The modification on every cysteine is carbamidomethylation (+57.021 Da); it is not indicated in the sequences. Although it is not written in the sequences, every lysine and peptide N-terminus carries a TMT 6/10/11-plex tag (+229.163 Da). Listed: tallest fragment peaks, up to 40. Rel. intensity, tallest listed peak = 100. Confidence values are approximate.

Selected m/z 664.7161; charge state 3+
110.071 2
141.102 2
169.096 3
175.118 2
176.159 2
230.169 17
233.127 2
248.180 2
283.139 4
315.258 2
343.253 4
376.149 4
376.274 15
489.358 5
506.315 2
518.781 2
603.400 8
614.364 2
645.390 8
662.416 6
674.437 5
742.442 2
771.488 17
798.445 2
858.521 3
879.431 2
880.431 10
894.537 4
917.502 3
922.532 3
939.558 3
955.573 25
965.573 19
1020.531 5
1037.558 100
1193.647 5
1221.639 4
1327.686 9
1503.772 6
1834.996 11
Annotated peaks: 376.274 is y1 +K, 489.358 is y2 +I, 603.400 is y3 +N, 674.437 is y4 +A, 771.488 is y5 +P, 858.521 is y6 +S, 955.573 is y7 +P, 343.253 is b1 +I, 506.315 is b2 +Y, 662.416 is b3 +R, 922.532 is b5 +PY, 1037.558 is b6 +D, 1221.639 is b8 +PS, 1503.772 is b11 +PAN, 645.390 is b3-NH3, 742.442 is b4-NH3, 1020.531 is b6-NH3, 315.258 is a1, 894.537 is a5, 1193.647 is a8, 141.102 is int(PA-CO), 169.096 is int(PA), 283.139 is int(PAN), 376.149 is int(PYD), 230.169 is intact tag
Candidate peptides:
  IYRPYDPSPANIK - near certain
Mods: only the fixed ones
Calculated mass: 1991.1246 Da
Error: +0.9 ppm
Matched intensity: 78%
Backbone bonds with an ion: 11 of 12
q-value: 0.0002
Order not shown by the fragments: P4-Y5

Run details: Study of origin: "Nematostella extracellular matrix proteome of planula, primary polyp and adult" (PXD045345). The specimen is from Nematostella vectensis. Sample conditions: material: decellularized mesoglea (extracellular matrix). Protein cleavage by trypsin. The mass spectrometer used for acquisition was Q Exactive.